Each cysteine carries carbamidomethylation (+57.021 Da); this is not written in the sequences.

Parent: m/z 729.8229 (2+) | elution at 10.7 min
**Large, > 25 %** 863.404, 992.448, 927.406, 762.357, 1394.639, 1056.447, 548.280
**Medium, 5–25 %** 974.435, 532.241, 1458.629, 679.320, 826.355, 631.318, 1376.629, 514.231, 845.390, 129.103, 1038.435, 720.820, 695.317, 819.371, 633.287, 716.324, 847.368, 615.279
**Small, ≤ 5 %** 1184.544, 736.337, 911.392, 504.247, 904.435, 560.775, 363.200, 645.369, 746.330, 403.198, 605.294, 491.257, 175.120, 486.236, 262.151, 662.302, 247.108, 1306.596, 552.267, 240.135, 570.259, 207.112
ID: [-17.0265]-QYKETMM[+15.9949]GQTSR
Est. probability: 80%
Runners-up: [-17.0265]-QYKETM[+15.9949]MGQTSR - 20%
Too few site-determining ions to place the modification firmly.
Protein: Exostosin-1 (EXT1, Q16394); Location: 677-688; Organism: Homo sapiens; Observed mass: 1457.631 Da
Explained peaks (best match): 175.120 [y1 +R], 262.151 [y2 +S], 363.200 [y3 +T], 491.257 [y4 +Q], 548.280 [y5 +G], 695.317 [y6 +M[+15.9949]], 826.355 [y7 +M], 927.406 [y8 +T], 1056.447 [y9 +E], 1184.544 [y10 +K], 403.198 [b3 +[-17.0265]-QYK], 532.241 [b4 +E], 633.287 [b5 +T], 631.318 [y6-CH4SO], 762.357 [y7-CH4SO], 863.404 [y8-CH4SO], 992.448 [y9-CH4SO], 1038.435 [y9-H2O], 514.231 [b4-H2O], 615.279 [b5-H2O], 847.368 [b7-CH4SO], 247.108 [a2], 504.247 [a4], 605.294 [a5], 720.820 [p-H2O^2+], 1458.629 [p]

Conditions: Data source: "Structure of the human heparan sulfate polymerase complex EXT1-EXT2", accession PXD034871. The sample originates from Homo sapiens. Sample details: strain: FreeStyle 293-F; material: purified recombinant protein complex (EXT1-EXT2); genotype: co-expression of N-terminally truncated EXT1 and EXT2 (His-tagged, secreted); extract: in-gel trypsin digest. The digesting enzyme was trypsin. What were the spectra measured on? Q Exactive.